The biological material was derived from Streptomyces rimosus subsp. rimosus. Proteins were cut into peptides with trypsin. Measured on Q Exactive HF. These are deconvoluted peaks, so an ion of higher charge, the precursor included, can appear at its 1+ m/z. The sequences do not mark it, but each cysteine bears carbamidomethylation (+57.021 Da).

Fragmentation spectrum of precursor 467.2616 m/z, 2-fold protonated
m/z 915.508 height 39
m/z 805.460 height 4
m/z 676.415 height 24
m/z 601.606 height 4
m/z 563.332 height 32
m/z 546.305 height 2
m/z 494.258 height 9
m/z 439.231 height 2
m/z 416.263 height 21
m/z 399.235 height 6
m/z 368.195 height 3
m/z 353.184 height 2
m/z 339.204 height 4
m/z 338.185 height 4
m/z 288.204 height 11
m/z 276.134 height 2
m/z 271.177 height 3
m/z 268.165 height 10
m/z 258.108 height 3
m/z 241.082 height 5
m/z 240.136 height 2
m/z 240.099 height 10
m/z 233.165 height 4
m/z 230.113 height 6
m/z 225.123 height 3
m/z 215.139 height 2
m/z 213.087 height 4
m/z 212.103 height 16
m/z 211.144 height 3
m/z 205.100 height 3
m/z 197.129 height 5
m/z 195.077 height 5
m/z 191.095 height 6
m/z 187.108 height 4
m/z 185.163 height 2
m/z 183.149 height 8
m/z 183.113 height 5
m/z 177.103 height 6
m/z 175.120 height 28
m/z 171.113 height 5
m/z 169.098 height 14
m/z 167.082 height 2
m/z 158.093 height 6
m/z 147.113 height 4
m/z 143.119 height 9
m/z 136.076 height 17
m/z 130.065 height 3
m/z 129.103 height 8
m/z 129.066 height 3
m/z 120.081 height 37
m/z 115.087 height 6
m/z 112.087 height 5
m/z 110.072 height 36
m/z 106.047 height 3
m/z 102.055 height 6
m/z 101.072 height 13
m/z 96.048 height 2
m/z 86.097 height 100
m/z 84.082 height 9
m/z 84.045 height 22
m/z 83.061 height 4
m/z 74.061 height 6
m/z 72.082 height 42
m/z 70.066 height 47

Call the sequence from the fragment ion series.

The precursor at m/z 467.2616, charge 2+, has a neutral mass of 932.509 Da.

y series, read from the C-terminus, starting from water plus a proton (19.018):
y1 175.120: +156.102 = R
y2 288.204: +113.084 = L/I
y3 416.263: +128.059 = Q
y4 563.332: +147.069 = F
y5 676.415: +113.083 = L/I
y6 805.460: +129.045 = E
Difference between MH+ and the last y ion: 128.06 = Q

The peptide in the match is QELFQLR, at 932.508 Da by calculation. The masses do not tell L from I, so that choice is not read from the ladders.

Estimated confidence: 99%
Peak assignments: {"y1+": 175.120, "y2+": 288.204, "y3+": 416.263, "y4+": 563.332, "y5+": 676.415, "y6+": 805.460, "b2+": 258.108, "y1-NH3+": 158.093, "y2-NH3+": 271.177, "y3-NH3+": 399.235, "y4-NH3+": 546.305, "b2-H2O+": 240.099, "b2-NH3+": 241.082, "b3-H2O+": 353.184, "a1+": 101.072, "a2+": 230.113, "int. FQ": 276.134, "imm(E-H2O)": 84.045, "imm(L/I)": 86.097, "imm(E)": 102.055, "imm(R-NH3)": 112.087, "imm(F)": 120.081}